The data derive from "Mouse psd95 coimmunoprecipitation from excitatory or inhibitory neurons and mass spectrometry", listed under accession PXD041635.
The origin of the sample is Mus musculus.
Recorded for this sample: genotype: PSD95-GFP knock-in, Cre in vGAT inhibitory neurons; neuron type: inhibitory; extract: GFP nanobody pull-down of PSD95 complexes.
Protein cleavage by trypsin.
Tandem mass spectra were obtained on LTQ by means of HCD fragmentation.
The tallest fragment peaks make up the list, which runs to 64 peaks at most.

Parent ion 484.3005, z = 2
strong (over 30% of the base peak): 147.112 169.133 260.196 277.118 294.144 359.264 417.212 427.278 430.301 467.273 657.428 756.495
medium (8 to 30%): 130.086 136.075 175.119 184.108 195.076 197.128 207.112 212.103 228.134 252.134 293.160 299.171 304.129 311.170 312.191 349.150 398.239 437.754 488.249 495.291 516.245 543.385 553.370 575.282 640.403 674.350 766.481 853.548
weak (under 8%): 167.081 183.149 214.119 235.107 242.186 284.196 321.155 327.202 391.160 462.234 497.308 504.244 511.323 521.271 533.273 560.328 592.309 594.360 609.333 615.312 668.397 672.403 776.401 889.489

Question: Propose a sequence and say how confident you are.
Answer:
  NPVNLAVLK | 99%

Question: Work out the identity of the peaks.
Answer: {"y1": 147.11, "y2": 260.20, "y3": 359.26, "y4": 430.30, "y5": 543.39, "y6": 657.43, "y7": 756.50, "y8": 853.55, "y8^2+": 427.28, "b2": 212.10, "b3": 311.17, "b6": 609.33, "y1-NH3": 130.09, "y2-H2O": 242.19, "y6-NH3": 640.40, "b2-NH3": 195.08, "b3-H2O": 293.16, "b3-NH3": 294.14, "b5-NH3": 521.27, "b6-NH3": 592.31, "a2": 184.11, "internal PV-CO": 169.13, "internal PV": 197.13, "internal VN": 214.12, "internal NL": 228.13, "internal LAV": 284.20, "internal NLA": 299.17, "internal VNL": 327.20, "internal VNLA": 398.24, "internal PVNLA": 495.29, "internal PVNLAV": 594.36}